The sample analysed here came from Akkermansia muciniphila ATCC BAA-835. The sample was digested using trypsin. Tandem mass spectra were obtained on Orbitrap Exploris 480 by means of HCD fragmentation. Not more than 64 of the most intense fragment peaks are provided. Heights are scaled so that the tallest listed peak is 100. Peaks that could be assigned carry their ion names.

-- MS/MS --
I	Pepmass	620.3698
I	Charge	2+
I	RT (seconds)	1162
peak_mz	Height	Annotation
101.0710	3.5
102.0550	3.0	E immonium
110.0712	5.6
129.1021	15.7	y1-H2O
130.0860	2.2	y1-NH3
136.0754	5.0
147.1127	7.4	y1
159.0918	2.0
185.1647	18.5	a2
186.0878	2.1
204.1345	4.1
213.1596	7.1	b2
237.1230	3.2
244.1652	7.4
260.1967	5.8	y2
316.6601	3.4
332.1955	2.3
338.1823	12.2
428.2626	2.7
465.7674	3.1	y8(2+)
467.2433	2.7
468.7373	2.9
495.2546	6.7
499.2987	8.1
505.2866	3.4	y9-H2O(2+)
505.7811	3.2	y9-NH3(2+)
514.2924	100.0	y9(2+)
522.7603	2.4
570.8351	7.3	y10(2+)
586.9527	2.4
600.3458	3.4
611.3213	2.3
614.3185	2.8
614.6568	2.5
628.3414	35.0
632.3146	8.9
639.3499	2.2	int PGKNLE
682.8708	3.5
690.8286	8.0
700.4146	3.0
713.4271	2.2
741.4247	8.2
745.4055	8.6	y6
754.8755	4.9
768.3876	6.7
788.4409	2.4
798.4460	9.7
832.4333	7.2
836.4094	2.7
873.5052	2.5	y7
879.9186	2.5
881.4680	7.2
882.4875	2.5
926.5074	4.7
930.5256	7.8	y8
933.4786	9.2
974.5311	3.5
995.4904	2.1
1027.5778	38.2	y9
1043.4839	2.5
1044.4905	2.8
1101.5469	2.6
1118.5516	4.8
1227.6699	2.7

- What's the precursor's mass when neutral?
  1238.725 Da, where the mass equals 2 times (m/z − 1.00728).

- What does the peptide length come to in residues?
  A total of 11 residues.

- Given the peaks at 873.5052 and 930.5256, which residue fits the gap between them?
  The separation is 57.0204, consistent with glycine (G) at residue mass 57.0215.

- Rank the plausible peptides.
  1) VLPGKNLEELK - very strong
Apparently also in the isolation window: RLSAAELGQTSIHYQGK (3+, m/z 620.33): 204.1345 = y2, 332.1955 = y3, 428.2626 = b4, 495.2546 = y4, 499.2987 = b5, 628.3414 = b6, 632.3146 = y5, 741.4247 = b7, 798.4460 = b8, 832.4333 = y7, 926.5074 = b9, 933.4786 = y8, 1118.5516 = y10, 1227.6699 = b12